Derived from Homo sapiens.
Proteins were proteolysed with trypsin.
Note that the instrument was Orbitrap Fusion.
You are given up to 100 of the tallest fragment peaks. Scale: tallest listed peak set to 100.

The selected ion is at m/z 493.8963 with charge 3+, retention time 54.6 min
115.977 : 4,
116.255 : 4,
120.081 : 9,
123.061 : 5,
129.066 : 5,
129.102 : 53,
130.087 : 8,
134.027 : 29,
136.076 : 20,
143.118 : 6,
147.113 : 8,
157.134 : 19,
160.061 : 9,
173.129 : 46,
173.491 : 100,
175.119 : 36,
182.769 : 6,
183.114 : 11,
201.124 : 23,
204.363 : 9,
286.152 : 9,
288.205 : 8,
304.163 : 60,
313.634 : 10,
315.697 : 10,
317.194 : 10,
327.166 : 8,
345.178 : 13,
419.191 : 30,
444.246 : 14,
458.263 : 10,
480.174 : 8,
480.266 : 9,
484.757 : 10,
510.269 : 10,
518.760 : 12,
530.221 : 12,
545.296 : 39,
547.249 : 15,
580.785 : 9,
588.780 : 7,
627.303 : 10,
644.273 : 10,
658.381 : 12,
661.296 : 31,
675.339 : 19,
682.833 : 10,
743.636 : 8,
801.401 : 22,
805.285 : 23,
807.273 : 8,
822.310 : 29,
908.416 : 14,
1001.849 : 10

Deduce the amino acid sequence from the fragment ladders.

The precursor is at m/z 493.8963, its charge is 3+, and its neutral mass is 1478.667 Da.

The y series goes from the C-terminus, and its starting value is water plus a proton (19.018):
y1 175.119: +156.101 = R
y2 304.163: +129.044 = E
y3 419.191: +115.028 = D
y4 547.249: +128.058 = Q
y5 661.296: +114.047 = N
y6 822.310: +161.014 = C(+58.01)
Last y -> MH+ (whole peptide): 657.36 = a gap that this step does not resolve

Reading the b ions from the N-terminus, with a proton (1.007) as the start:
b2 201.124: +200.117 = a gap that may be L/I + S, or T + V (this step gives no order)
b4 444.246: +243.122 = a gap that may be D + K, or R + S (this step gives no order)
b5 545.296: +101.050 = T
b6 658.381: +113.085 = L/I

Reading, N- to C-terminus: <gap 200.117><gap 243.122>TLC(cm)NQDER (unresolved stretches are given as masses). L stands for leucine or isoleucine, which have the same mass.

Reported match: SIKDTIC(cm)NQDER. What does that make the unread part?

200.117 = SI (calculated 200.116)
243.122 = KD (calculated 243.122)
Peptide mass: 1478.667 Da (calculated).

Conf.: 0.99
Peaks accounted for:
y1 +R 175.119
y2 +E 304.163
y3 +D 419.191
y4 +Q 547.249
y5 +N 661.296
y6 +C(cm) 822.310
b2 +SI 201.124
b4 +KD 444.246
b5 +T 545.296
b6 +I 658.381
y2-H2O 286.152
y4-NH3 530.221
y5-NH3 644.273
y6-NH3 805.285
b2-H2O 183.114
a2 173.129
KDT-H2O internal 327.166
KDT internal 345.178
IKDT internal 458.263